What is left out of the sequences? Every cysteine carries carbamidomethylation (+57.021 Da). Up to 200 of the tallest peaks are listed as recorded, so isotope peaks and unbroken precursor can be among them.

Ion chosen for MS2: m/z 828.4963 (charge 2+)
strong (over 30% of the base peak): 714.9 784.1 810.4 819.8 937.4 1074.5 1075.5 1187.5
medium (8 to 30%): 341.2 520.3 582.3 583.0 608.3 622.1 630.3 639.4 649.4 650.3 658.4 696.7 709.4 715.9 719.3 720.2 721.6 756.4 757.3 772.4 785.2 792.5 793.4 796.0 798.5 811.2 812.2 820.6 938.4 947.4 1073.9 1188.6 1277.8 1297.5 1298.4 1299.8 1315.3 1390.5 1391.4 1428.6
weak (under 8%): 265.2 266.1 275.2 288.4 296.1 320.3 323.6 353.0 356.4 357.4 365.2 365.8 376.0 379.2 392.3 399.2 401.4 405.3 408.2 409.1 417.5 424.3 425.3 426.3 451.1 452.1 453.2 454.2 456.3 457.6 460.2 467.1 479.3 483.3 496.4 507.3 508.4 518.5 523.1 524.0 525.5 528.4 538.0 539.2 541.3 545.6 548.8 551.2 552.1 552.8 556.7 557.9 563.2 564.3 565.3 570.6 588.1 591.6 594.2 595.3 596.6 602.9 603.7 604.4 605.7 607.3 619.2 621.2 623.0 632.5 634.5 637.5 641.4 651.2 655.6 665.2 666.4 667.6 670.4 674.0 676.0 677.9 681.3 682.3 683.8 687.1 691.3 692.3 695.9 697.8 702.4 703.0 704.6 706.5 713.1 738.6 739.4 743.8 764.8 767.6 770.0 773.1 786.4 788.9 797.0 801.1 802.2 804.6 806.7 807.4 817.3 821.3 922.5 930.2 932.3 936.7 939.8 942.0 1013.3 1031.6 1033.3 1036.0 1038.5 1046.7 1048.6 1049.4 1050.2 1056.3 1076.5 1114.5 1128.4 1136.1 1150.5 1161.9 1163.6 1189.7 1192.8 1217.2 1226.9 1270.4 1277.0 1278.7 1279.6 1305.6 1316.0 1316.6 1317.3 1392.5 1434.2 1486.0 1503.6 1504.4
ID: NILQLHDLTTGALLK[+6.0201] - near certain, 99%
Molecular formula: C68[13C]6H128N20O22
Calculated mass: 1654.9713 Da
Error: +4.1 ppm
Intensity explained: 32%
Source protein: Prolyl endopeptidase (Prep, Q9QUR6)
Position in protein: 359-373
Residues the ladder does not order: N1-I2, D7-L8, G11-A12, L14-K15
Peak labels: 266.1 -> y_2, 341.2 -> b_3, 379.2 -> y_3, 507.3 -> y_5, 564.3 -> b_5-H2O, 582.3 -> b_5, 608.3 -> y_6, 639.4 -> b_12²⁺, 649.4 -> y_12-H2O²⁺, 658.4 -> y_12²⁺, 702.4 -> b_6-NH3, 709.4 -> y_7, 714.9 -> y_13²⁺, 719.3 -> b_6, 817.3 -> b_7-NH3, 819.8 -> precursor-H2O²⁺, 937.4 -> y_9, 938.4 -> y_9 M+1, 947.4 -> b_8, 1074.5 -> y_10, 1075.5 -> y_10 M+1, 1187.5 -> y_11, 1188.6 -> y_11 M+1, 1428.6 -> y_13

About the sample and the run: Sample: Mus musculus. The sample: strain: TtT/GF; material: cultured cells; silac mix: vehicle (light) and SB431542 TGFβ receptor I inhibitor (heavy); fraction: fraction 13. Digestion enzyme: trypsin. Mass spectrometer: LTQ Orbitrap. Fragment tolerance: 0.5 m/z.